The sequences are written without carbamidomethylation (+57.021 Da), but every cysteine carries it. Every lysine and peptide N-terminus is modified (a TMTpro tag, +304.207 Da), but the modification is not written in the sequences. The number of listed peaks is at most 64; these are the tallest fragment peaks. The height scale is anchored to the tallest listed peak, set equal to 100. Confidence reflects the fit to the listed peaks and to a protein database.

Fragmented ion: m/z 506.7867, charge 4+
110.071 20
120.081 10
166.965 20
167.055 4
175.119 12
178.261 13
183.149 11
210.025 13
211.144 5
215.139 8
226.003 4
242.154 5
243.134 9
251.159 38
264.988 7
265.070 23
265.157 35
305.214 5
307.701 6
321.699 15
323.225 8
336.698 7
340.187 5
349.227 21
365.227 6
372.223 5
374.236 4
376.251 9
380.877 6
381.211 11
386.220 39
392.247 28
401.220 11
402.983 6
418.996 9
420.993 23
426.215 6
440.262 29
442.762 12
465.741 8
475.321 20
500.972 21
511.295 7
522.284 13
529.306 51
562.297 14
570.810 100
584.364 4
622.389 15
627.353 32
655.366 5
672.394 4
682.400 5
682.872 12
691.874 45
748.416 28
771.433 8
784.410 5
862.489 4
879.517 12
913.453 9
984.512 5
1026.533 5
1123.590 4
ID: SHLELPLEENLNRR [very strong]
Measured neutral mass: 2023.118 Da
Annotated peaks:
  570.810 y9 2+
  529.306 b2
  691.874 y11 2+
  386.220 b4 2+
  265.157 b2 2+
  627.353 y10 2+
  748.416 y12 2+
  392.247 b1
  110.071 immonium H
  321.699 b3 2+
  562.297 y9-NH3 2+
  522.284 y8 2+
  175.119 y1
  682.872 y11-H2O 2+
  442.762 b5 2+
  401.220 y6 2+
  183.149 int. LP-CO
  913.453 y7-NH3
  243.134 int. LE
  771.433 b4
  215.139 int. LE-CO
  465.741 y7 2+
  336.698 y5 2+
  511.295 b2-H2O
  380.877 y9 3+
  340.187 int. ELP
  211.144 int. LP
  305.214 cleaved tag
  1026.533 y8-NH3
  784.410 y6-NH3
  655.366 y5-NH3
  1123.590 y9-NH3
  672.394 y5

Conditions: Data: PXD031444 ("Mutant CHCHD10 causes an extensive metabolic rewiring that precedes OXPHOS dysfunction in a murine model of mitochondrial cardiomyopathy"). The sample was obtained from Mus musculus. Sample details: material: heart. Protease for the digest: trypsin. The instrument in this experiment was Orbitrap Fusion Lumos; ions were fragmented by HCD.